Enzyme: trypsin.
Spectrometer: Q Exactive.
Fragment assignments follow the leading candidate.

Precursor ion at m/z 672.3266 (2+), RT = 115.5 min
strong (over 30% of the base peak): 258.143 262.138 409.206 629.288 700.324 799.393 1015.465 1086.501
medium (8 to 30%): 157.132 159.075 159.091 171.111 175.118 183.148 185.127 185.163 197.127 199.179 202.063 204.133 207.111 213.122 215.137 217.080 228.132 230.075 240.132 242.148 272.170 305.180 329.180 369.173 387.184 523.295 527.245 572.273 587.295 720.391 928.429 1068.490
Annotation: 157.132 internal LA-CO, 159.075 internal AS, 171.111 internal GL, 185.127 internal LA, 217.080 internal SE, 228.132 internal VAG, 240.132 b3-H2O, 242.148 internal GLA, 258.143 b3, 262.138 y2, 329.180 b4, 387.184 internal ASEV, 409.206 y3, 527.245 b6-H2O, 572.273 y4, 629.288 y5, 700.324 y6, 799.393 y7, 928.429 y8, 1015.465 y9, 1068.490 y10-H2O, 1086.501 y10
Peptide call: SGLASEVAGYFDK - confident
Molecular formula: C60H90N14O21; Calculated monoisotopic mass: 1342.6405 Da; Intensity explained: 74%; Bonds covered: 9 of 12; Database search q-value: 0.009; Neutral mass: 1342.639 Da; Termini: one end was not made by the enzyme; Stretches of unproven order: S1-L3, D12-K13